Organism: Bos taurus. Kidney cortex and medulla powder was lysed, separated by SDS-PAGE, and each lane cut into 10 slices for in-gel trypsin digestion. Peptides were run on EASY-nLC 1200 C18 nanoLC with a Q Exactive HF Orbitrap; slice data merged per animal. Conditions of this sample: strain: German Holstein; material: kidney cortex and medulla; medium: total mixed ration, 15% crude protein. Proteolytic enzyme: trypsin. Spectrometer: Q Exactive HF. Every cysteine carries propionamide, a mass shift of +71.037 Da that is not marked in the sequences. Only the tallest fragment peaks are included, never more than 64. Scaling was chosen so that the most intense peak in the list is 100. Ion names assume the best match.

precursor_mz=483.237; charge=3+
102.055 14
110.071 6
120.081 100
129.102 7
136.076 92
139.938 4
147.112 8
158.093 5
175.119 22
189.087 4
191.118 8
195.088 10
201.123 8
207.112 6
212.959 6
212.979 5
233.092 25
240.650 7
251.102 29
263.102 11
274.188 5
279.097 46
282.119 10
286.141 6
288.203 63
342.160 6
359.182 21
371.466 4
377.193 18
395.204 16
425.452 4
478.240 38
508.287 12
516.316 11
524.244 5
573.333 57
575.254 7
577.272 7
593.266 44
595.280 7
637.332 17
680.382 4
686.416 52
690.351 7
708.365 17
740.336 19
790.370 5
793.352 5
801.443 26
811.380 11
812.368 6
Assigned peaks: E immonium at 102.06, H immonium at 110.07, F immonium at 120.08, y1-NH3+ at 158.09, y1+ at 175.12, b2+ at 195.09, b3+ at 282.12, y2-H2O+ at 359.18, y2+ at 377.19, b4+ at 395.20, y3+ at 478.24, b5+ at 508.29, y4-H2O+ at 575.25, y4+ at 593.27, b6+ at 637.33, b7-H2O+ at 690.35, b7+ at 708.37, y5+ at 740.34, y6+ at 811.38
Top candidate: GHSLIEAFDTW[Oxidation]R
Match confidence: 75%
Observed mass: 1446.689 Da